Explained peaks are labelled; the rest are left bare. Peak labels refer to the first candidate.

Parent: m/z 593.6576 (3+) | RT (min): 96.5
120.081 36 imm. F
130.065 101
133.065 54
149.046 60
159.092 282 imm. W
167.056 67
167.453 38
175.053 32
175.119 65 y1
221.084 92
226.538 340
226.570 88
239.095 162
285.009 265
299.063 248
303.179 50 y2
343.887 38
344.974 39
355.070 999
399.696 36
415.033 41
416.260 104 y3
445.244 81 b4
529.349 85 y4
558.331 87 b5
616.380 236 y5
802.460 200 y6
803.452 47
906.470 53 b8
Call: TPFVIYQGAWSILQR
Reliability: 99%
Calculated monoisotopic mass: 1777.9515 Da; Bonds covered: 9 of 14; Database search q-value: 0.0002; Observed mass: 1777.951 Da

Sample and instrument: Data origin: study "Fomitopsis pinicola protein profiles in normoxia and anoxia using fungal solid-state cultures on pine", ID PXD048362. Sample: Fomitopsis pinicola. The proteins underwent trypsin digestion. The spectra were recorded on Orbitrap Exploris 480.